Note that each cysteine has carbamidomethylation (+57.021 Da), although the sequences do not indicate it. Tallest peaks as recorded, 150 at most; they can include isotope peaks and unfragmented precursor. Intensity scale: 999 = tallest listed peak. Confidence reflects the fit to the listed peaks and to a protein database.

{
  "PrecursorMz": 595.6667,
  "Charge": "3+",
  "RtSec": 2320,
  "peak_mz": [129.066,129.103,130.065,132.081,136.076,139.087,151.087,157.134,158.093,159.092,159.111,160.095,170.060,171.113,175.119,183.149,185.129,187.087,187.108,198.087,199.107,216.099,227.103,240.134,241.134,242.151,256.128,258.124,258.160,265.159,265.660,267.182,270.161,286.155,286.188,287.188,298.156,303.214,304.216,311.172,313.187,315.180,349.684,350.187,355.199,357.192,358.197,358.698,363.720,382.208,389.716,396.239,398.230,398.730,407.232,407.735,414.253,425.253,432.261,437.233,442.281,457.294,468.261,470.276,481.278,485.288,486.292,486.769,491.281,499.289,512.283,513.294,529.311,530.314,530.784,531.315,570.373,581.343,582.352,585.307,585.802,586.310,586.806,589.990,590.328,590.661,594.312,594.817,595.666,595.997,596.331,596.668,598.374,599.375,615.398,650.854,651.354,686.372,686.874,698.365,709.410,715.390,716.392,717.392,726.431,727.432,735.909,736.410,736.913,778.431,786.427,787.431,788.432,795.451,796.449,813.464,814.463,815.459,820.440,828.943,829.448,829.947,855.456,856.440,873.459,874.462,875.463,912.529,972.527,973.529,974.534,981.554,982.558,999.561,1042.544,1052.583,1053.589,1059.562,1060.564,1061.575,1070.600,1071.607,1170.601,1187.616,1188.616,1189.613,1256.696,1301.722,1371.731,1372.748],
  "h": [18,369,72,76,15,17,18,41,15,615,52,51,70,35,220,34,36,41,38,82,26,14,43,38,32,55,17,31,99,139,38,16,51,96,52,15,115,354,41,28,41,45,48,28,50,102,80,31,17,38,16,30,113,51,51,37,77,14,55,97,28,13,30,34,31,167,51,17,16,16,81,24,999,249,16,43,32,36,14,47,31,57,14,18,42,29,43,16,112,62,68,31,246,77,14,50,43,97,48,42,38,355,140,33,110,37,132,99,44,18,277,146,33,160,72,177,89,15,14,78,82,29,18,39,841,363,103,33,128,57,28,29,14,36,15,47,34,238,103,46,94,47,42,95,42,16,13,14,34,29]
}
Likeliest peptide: KWVAIQSVSAWPEKR (prob. 99%)
Monoisotopic mass: 1783.9733 Da | Precursor mass error: +2.8 ppm | Share of listed intensity explained: 87% | Protein match: Cytosolic non-specific dipeptidase (CNDP2, Q96KP4) | Residues: 24-38 | Measured neutral mass: 1783.978 Da
Labelled peaks: 157.134: int(AI-CO), 158.093: b2++, 159.092: imm W, 159.111: int(SV-CO), 160.095: imm W isotope, 171.113: int(VA), 175.119: y1, 185.129: int(AI), 187.108: int(SV), 198.087: int(QS-H2O), 199.107: int(PE-CO), 216.099: int(QS), 227.103: int(PE), 242.151: int(IQ), 258.124: int(AW), 258.160: int(WV-CO), 265.159: y4++, 265.660: y4++ isotope, 286.155: int(WV), 286.188: y2-NH3, 298.156: b2-NH3, 303.214: y2, 304.216: y2 isotope, 313.187: int(AIQ), 315.180: b2, 349.684: y5-NH3++, 350.187: y5-NH3++ isotope, 355.199: int(PEK), 357.192: int(WVA), 363.720: b6++, 396.239: b3-H2O, 398.230: b7-H2O++, 398.730: b7-H2O++ isotope, 407.232: b7++, 407.735: b7++ isotope, 414.253: b3, 432.261: y3, 437.233: y7++, 457.294: a4, 468.261: b4-NH3, 470.276: int(WVAI), 485.288: b4, 486.292: b4 isotope, 486.769: y8++, 491.281: b9-H2O++, 512.283: y4-NH3, 529.311: y4, 530.314: y4 isotope, 531.315: y4 2nd isotope, 570.373: a5, 581.343: b5-NH3, 582.352: b5-NH3 isotope, 585.307: y10-H2O++, 589.990: precursor-NH3+++, 595.666: precursor+++, 595.997: precursor+++ isotope, 596.331: precursor+++ 2nd isotope, 596.668: precursor+++ 3rd isotope, 598.374: b5, 599.375: b5 isotope, 650.854: y11++, 651.354: y11++ isotope, 686.372: y12++, 686.874: y12++ isotope, 698.365: y5-NH3, 709.410: b6-NH3, 715.390: y5, 716.392: y5 isotope, 717.392: y5 2nd isotope, 726.431: b6, 727.432: b6 isotope, 735.909: y13++, 736.410: y13++ isotope, 736.913: y13++ 2nd isotope, 786.427: y6, 787.431: y6 isotope, 788.432: y6 2nd isotope, 795.451: b7-H2O, 796.449: b7-H2O isotope, 813.464: b7, 814.463: b7 isotope, 815.459: b7 2nd isotope, 820.440: y14-NH3++, 828.943: y14++, 829.448: y14++ isotope, 829.947: y14++ 2nd isotope, 855.456: y7-H2O, 856.440: y7-NH3, 873.459: y7, 874.462: y7 isotope, 875.463: y7 2nd isotope, 912.529: b8, 972.527: y8, 973.529: y8 isotope, 974.534: y8 2nd isotope, 981.554: b9-H2O, 982.558: b9-H2O isotope, 999.561: b9, 1042.544: y9-NH3, 1052.583: b10-H2O, 1053.589: b10-H2O isotope, 1059.562: y9, 1060.564: y9 isotope, 1061.575: y9 2nd isotope, 1070.600: b10, 1071.607: b10 isotope, 1170.601: y10-NH3, 1187.616: y10, 1188.616: y10 isotope, 1189.613: y10 2nd isotope, 1371.731: y12

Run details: The sample under study is from Homo sapiens. Fragmentation by HCD.